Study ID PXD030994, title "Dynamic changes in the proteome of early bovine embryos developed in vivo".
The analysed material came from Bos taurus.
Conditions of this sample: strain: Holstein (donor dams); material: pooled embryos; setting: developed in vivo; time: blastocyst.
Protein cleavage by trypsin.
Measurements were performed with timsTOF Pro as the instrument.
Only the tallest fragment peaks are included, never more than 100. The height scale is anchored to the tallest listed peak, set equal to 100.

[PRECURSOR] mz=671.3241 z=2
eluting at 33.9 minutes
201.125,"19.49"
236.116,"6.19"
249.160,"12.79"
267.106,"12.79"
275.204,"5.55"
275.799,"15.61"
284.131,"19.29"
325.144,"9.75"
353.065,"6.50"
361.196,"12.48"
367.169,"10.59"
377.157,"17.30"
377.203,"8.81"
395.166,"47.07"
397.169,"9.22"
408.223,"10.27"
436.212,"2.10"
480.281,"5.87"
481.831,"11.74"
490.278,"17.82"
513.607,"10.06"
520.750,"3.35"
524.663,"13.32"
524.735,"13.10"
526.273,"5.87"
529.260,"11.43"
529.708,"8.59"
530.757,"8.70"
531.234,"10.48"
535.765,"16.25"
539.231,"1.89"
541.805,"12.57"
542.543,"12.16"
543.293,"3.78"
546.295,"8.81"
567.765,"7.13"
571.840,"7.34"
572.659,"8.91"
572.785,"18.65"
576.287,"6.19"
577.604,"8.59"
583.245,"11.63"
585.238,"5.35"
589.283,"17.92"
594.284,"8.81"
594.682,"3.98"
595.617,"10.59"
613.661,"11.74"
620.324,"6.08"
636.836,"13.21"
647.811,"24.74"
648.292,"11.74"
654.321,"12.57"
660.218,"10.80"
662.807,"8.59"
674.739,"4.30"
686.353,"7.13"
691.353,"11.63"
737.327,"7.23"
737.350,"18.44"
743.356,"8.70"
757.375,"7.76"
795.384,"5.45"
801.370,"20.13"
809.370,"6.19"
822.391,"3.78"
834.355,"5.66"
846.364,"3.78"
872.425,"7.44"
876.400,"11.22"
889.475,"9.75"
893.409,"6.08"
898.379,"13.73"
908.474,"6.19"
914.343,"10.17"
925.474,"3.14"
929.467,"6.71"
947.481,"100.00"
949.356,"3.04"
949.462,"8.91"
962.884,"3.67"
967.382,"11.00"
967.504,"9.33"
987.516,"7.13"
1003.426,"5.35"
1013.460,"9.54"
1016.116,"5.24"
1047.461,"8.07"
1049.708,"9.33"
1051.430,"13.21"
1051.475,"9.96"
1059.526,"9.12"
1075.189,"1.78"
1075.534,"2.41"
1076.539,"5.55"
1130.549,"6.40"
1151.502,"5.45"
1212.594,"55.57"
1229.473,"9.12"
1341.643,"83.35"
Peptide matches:
  [Acetyl]-SHQPLSC[Carbamidomethyl]LTEK - confident, 99%
Calculated monoisotopic mass: 1340.6395 Da
Explained intensity: 35%
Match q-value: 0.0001
Source protein: Optineurin (OPTN, Q3ZC32)
Location: 2-12
Species: Bos taurus
Ion assignments: y3 +TEK 377.203; y4 +L 490.278; y6 +SC[Carbamidomethyl] 737.350; y8 +PL 947.481; y9 +Q 1075.534; y10 +H 1212.594; b2 +[Acetyl]-SH 267.106; b3 +Q 395.166; y8-18 929.467; y9-18(2+) 529.260; b3-18 377.157; b7-18 834.355; b9-18(2+) 524.735; a3 367.169; precursor-17(2+) 662.807; precursor 1341.643